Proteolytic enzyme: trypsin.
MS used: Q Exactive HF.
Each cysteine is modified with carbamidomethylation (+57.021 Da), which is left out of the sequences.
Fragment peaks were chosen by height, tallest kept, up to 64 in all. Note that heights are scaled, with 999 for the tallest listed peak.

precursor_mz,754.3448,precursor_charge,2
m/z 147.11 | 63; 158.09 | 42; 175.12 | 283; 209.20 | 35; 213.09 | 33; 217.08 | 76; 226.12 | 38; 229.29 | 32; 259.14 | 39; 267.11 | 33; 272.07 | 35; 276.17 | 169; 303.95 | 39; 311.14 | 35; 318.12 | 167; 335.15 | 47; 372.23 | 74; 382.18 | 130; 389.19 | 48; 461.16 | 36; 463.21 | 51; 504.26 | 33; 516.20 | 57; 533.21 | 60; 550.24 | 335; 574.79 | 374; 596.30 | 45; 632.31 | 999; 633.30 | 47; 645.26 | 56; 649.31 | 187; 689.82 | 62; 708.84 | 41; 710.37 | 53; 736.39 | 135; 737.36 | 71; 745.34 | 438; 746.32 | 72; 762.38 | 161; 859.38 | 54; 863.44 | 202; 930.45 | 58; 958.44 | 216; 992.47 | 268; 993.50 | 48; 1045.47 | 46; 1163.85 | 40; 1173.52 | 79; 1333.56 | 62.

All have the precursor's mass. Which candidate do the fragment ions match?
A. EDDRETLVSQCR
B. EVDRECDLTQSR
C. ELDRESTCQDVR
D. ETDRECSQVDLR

A fits best. The matched b and y ions number 17 for A, 3 for B, 3 for C and 3 for D.

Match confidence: almost certain, 99%
Annotation:
175.12,y1 +R
335.15,y2 +C
463.21,y3 +Q
550.24,y4 +S
649.31,y5 +V
762.38,y6 +L
863.44,y7 +T
992.47,y8 +E
574.79,y9^2 +R
632.31,y10^2 +D
689.82,y11^2 +D
516.20,b4
859.38,b7 +ETL
958.44,b8 +V
1045.47,b9 +S
1173.52,b10 +Q
1333.56,b11 +C
158.09,y1-NH3
318.12,y2-NH3
533.21,y4-NH3
217.08,a2
930.45,a8
745.34,p-H2O^2